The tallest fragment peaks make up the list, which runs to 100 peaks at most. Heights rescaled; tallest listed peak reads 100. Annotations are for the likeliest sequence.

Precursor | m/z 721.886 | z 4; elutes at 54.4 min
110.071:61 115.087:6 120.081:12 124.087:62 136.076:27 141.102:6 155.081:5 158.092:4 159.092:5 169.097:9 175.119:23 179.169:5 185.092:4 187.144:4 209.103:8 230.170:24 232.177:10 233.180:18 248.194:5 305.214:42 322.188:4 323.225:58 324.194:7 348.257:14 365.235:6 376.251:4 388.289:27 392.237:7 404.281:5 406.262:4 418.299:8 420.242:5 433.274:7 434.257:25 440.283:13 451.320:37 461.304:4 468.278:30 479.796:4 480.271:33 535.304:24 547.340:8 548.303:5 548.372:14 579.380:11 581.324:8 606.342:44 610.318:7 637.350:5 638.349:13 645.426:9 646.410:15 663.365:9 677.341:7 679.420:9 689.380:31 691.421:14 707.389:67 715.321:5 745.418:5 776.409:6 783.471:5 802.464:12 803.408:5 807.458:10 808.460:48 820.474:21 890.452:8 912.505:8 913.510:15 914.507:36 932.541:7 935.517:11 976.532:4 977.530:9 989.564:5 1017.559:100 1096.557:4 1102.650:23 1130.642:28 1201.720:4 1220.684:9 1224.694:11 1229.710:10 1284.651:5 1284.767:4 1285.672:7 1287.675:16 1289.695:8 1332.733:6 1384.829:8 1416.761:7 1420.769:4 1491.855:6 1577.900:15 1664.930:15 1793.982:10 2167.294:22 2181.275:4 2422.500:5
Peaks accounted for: y1 = 175.119, y8 = 912.505, b1 = 434.257, b2 = 535.304, b3 = 606.342, b4 = 707.389, b5 = 820.474, y1-NH3 = 158.092, b4-H2O = 689.380, b5-H2O = 802.464, a1 = 406.262, imm(W) = 159.092, cleaved tag = 305.214
Putative peptide: (tmtpro)-ETATLNC(cam)QSSGSK(tmtpro)PAAQLAWR (0.90)
Modified residues: a TMTpro tag on the N-terminus, carbamidomethylation on C7 and a TMTpro tag on K13
Chemical formula: C111[13C]14H204N32[15N]4O39S
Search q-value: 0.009
Protein: Cell adhesion molecule 3 (Cadm3, Q1WIM3)
Residues: 144-164
Taxon: Rattus norvegicus
Observed mass: 2883.515 Da

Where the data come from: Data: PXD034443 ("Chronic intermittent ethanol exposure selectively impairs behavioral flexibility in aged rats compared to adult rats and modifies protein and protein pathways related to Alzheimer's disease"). The sample was obtained from Rattus norvegicus. Experimental condition: material: hippocampus; time: aged (70 weeks old at start); tmt mix: ethanol gavage and water gavage rats; fraction: 6. Digest: trypsin. Instrument | Q Exactive HF.